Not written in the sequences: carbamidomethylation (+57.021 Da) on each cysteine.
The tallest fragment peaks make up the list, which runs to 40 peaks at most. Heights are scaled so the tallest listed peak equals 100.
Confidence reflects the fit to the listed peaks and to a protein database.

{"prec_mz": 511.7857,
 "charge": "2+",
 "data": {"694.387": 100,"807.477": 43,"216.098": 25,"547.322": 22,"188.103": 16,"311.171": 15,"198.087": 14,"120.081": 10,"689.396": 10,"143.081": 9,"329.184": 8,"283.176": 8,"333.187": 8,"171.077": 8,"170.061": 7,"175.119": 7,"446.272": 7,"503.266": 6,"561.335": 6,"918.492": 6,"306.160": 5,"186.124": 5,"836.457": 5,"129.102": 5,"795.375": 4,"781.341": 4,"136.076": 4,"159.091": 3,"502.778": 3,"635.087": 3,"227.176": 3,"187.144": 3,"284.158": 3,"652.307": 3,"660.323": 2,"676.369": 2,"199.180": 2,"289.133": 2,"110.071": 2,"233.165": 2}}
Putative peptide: NTIFTLGTR - almost certain, 99%
Chemical formula: C45H75N13O14
Calculated monoisotopic mass: 1021.5556 Da
Cleavages seen: 6 of 8
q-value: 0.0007
From protein: Vacuolar protein sorting-associated protein 52 homolog (VPS52, Q8N1B4)
Measured neutral mass: 1021.557 Da
Labelled peaks: immonium F (120.081); y1 (175.119); a2 (188.103); b2-H2O (198.087); b2 (216.098); b3-H2O (311.171); b3 (329.184); y3 (333.187); y4 (446.272); parent-H2O^2 (502.778); parent-NH3^2 (503.266); y5 (547.322); y6-H2O (676.369); y6 (694.387); y7 (807.477)

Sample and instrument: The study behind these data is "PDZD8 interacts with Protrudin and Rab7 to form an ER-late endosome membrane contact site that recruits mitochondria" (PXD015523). Organism(s): Homo sapiens. Proteolysis: trypsin. Acquired on Q Exactive Plus. Processing: isotope clusters collapsed and converted to charge 1; other peaks left as measured.